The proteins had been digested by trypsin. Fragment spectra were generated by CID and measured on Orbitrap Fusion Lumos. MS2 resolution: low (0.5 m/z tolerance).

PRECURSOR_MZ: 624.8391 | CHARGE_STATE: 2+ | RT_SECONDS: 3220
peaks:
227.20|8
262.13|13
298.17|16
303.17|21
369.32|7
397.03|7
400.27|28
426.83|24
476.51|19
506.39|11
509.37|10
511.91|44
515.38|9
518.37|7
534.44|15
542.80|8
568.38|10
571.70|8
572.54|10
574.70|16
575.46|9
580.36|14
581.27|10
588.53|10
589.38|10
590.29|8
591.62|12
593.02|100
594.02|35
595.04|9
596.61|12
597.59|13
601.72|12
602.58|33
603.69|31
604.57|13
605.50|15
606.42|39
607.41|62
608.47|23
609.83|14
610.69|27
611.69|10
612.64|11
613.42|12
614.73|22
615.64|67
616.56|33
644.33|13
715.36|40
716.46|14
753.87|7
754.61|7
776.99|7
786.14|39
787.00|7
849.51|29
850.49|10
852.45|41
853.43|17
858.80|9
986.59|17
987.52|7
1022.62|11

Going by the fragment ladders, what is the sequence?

For precursor m/z 624.8391 and charge 2+: neutral mass 1247.664 Da.

y ions: C-terminus first, starting mass water plus a proton (19.018):
y? 400.27: +381.25 = a gap, not read here
y? 515.38: +115.11 = D
y? 644.33: +128.95 = E
y? 715.36: +71.03 = A
y? 852.45: +137.09 = H
y? 1022.62: +170.17 = a mass that would fit A + V, or G + L/I
From the final y ion to the whole peptide (MH+): 226.05 = a mass that would fit E + P, or L/I + L/I

b-ion series, N-terminus onward, starting at 1.007 (a proton):
b2 227.20: +226.19 = a mass that would fit E + P, or L/I + L/I
b3 298.17: +70.97 = A
b5 534.44: +236.27 = a mass that would fit H + V
b6 605.50: +71.06 = A
b8 849.51: +244.01 = a mass that would fit D + E, or F + P, or L/I + M, or M(+15.99) + P
Delta mass, final b ion to full peptide (MH+ minus water): 381.15 = a gap, not read here

b 298.17 plus y 852.45 differs from the neutral mass plus two protons by 99.06 = V

Sequence with mass gaps: {226.19}AVHAED{381.25}.

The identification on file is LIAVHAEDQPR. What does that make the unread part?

Gap 226.19 -> LI (226.168)
Gap 381.25 -> QPR (381.212)
Peptide mass: 1247.662 Da (calculated).

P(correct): 0.99
Annotated peaks:
- 227.20: b2
- 298.17: b3
- 369.32: a4
- 400.27: y3
- 426.83: y7(2+)
- 476.51: y8(2+)
- 506.39: a5
- 511.91: y9(2+)
- 515.38: y4
- 534.44: b5
- 568.38: y10(2+)
- 605.50: b6
- 615.64: parent-18(2+)
- 644.33: y5
- 715.36: y6
- 849.51: b8
- 850.49: b8 iso1
- 852.45: y7
- 853.43: y7 iso1
- 1022.62: y9